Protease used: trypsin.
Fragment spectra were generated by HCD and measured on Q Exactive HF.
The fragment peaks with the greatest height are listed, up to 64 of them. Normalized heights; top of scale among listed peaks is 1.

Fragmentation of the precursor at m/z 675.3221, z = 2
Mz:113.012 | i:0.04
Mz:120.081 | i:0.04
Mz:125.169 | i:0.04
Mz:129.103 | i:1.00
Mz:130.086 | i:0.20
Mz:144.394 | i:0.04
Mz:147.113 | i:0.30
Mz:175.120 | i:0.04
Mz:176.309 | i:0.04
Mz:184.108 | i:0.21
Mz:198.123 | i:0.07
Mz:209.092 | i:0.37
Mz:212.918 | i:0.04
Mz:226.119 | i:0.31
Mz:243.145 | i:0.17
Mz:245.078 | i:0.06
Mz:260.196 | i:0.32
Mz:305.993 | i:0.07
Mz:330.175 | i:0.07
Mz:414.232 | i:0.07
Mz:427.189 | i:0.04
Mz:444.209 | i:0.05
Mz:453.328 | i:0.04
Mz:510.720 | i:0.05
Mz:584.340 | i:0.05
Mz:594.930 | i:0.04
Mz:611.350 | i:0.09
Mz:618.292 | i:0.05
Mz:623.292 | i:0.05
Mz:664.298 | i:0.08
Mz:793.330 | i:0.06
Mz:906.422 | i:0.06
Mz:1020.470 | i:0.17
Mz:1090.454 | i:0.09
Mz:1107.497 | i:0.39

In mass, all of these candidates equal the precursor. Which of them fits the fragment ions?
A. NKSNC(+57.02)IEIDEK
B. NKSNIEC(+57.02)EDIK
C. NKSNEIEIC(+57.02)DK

Candidate B. The counts of b and y ions that match are 7 for A, 11 for B and 8 for C.

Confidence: near certain, 99%
Assignments: y1-H2O (129.10) | y1-NH3 (130.09) | y1 (147.11) | b2-NH3 (226.12) | b2 (243.15) | ED internal (245.08) | y2 (260.20) | b3 (330.18) | b4-NH3 (427.19) | SNIE internal (444.21) | y10^2+ (618.29) | y5 (664.30) | y6 (793.33) | y7 (906.42) | y8 (1020.47) | b9 (1090.45) | y9 (1107.50)